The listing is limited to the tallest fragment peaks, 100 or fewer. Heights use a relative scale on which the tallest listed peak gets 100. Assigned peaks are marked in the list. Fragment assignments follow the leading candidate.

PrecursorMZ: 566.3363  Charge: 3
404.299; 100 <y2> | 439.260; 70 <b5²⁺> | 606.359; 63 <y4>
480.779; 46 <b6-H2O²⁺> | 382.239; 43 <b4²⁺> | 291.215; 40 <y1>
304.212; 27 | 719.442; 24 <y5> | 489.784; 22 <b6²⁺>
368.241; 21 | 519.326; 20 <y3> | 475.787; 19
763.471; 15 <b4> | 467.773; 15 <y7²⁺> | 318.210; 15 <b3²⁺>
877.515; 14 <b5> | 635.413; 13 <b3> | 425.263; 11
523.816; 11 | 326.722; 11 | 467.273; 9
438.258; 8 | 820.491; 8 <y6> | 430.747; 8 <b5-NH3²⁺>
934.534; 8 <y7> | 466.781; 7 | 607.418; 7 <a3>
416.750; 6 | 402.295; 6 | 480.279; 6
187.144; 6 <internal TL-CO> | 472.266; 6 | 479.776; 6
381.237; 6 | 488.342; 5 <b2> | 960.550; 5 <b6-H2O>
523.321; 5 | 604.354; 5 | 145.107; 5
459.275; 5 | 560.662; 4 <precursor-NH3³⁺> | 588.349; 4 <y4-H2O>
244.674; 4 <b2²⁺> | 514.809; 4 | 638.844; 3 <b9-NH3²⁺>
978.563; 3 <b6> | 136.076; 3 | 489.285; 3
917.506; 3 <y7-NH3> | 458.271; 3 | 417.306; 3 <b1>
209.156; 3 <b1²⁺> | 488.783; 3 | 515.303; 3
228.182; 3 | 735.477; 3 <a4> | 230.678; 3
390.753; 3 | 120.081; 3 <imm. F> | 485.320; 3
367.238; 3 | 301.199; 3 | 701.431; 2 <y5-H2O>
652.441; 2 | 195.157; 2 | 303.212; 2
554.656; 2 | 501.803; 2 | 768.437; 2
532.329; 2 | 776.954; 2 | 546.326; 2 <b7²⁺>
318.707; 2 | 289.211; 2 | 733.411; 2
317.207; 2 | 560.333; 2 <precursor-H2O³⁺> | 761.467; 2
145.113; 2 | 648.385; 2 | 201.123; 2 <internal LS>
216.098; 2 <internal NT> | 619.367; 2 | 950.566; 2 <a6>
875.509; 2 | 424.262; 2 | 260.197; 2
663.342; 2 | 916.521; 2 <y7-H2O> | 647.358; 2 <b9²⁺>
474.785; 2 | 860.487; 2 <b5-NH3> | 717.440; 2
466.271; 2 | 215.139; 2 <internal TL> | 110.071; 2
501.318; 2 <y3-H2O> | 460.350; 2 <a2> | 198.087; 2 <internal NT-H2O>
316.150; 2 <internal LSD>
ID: [+144.1021]-K[+144.1021]AFQNTLSDLK[+144.1021] - very high, 99%
PTMs: an iTRAQ 4-plex tag on the N-terminus, an iTRAQ 4-plex tag on K1 and an iTRAQ 4-plex tag on K11 | Precursor mass error: -0.8 ppm | Cleavages seen: 10 of 10 | Observed mass: 1695.987 Da | Order not shown by the fragments: none

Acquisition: Species sampled: Mus musculus. Experimental condition: material: sperm; itraq mix: Cmtm4 knockout and wild type. Digest: trypsin. These spectra were measured on Q Exactive.